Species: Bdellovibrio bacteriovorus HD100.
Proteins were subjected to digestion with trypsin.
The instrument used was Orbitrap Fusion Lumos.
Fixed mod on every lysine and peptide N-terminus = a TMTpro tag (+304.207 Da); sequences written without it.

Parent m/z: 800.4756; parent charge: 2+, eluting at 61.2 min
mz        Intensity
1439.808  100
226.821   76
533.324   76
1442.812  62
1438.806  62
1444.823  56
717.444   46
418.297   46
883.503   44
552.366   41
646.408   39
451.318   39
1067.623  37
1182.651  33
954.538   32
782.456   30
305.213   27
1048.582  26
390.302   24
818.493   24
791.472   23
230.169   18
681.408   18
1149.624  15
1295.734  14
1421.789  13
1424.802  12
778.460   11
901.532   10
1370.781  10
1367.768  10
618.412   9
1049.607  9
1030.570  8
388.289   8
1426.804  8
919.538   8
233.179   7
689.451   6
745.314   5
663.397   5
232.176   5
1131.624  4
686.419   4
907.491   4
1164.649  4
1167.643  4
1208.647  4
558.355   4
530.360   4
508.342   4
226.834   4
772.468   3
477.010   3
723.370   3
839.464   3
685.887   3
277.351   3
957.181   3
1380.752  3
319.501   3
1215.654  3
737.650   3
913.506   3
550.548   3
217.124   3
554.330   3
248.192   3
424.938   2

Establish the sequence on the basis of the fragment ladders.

Charge 2+ and m/z 800.4756 put the neutral mass of the precursor at 1598.937 Da.

Beginning at water plus a proton (19.018), read the y ions from the C-terminus:
y1 451.318: +432.300 = K(+304.21)
y2 552.366: +101.048 = T
y3 681.408: +129.042 = E
y4 782.456: +101.048 = T
y5 883.503: +101.047 = T
y6 954.538: +71.035 = A
y7 1067.623: +113.085 = L/I
y8 1182.651: +115.028 = D
Gap between the last y ion and the whole peptide (MH+): 417.29 = L/I with the terminal +304.21

For the b series, read from the N-terminus and start from a proton (1.007):
b1 418.297: +417.290 = L/I with the terminal +304.21
b2 533.324: +115.027 = D
b3 646.408: +113.084 = L/I
b4 717.444: +71.036 = A
b5 818.493: +101.049 = T
b6 919.538: +101.045 = T
b7 1048.582: +129.044 = E
b8 1149.624: +101.042 = T
Mass difference, last b ion to MH+ minus H2O: 432.31 = K(+304.21)

Matched peptide: IDLATTETK. Calculated mass: 1598.938 Da. These steps cannot tell L from I.

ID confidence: very strong
Peak annotations:
b2: 533.32
b4: 717.44
b1: 418.30
y5: 883.50
y2: 552.37
b3: 646.41
y1: 451.32
y7: 1067.62
y8: 1182.65
y6: 954.54
y4: 782.46
whole tag: 305.21
b7: 1048.58
a1: 390.30
b5: 818.49
precursor-H2O²⁺: 791.47
y3: 681.41
b8: 1149.62
b6-H2O: 901.53
a3: 618.41
y7-H2O: 1049.61
b7-H2O: 1030.57
b6: 919.54
a4: 689.45
y3-H2O: 663.40
b8-H2O: 1131.62
y8-H2O: 1164.65